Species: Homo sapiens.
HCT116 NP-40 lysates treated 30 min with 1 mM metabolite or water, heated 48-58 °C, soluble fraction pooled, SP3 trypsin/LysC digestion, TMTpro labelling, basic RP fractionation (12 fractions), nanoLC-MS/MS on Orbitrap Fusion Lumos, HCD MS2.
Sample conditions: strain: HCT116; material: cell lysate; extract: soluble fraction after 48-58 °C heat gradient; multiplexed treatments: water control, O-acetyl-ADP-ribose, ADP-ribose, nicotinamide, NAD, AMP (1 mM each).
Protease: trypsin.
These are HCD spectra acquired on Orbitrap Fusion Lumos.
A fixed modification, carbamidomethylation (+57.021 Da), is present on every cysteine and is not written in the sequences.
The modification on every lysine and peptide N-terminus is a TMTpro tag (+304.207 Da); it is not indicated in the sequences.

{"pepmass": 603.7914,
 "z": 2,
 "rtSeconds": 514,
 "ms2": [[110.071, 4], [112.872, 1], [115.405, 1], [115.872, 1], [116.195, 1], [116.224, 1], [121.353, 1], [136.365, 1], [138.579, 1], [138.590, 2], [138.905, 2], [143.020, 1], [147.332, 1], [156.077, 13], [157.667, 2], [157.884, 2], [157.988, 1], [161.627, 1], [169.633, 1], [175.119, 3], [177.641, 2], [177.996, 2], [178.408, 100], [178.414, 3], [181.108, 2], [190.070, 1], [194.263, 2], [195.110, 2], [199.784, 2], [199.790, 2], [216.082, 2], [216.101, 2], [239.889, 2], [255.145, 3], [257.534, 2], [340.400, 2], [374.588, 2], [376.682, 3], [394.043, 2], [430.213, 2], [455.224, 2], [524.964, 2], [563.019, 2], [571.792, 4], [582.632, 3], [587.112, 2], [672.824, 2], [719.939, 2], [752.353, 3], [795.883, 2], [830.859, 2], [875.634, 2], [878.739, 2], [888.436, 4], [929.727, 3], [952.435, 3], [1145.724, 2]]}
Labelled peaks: 110.071 -> immonium H; 156.077 -> y1; 255.145 -> y2; 455.224 -> y4; 571.792 -> parent-CH4SO²⁺; 752.353 -> b5; 888.436 -> b7-CH4SO; 952.435 -> b7
Suggested sequence: M(+15.99)EGGGAEVH (uncertain)